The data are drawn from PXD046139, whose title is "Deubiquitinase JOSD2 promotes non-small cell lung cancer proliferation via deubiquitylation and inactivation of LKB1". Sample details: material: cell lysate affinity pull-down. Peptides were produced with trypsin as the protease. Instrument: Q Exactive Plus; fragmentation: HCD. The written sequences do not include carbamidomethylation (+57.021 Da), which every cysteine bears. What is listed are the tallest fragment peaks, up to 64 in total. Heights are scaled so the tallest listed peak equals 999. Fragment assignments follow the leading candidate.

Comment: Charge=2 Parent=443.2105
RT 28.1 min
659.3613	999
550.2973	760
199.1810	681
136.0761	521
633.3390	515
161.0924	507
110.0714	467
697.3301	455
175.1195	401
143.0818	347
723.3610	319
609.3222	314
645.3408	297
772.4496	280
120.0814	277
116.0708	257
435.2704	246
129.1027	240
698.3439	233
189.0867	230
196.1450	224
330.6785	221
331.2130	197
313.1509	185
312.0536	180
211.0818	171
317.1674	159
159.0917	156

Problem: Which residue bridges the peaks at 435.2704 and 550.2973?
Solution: Delta = 115.0269; match: aspartate (D) (residue mass 115.0269).

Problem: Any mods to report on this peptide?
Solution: Yes, it carries oxidation on M3.

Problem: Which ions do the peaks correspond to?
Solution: 175.12: y1+; 435.27: y3+; 550.30: y4+; 697.33: y5+; 189.09: b2+; 633.34: y5-CH4SO+; 161.09: a2+; 120.08: F immonium

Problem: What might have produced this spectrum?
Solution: STM(+15.99)DFIR, very high, 98%

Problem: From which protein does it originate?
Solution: A-kinase anchor protein 17A (AKAP17A, Q02040), residues 72 to 78.

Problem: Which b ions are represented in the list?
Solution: b2.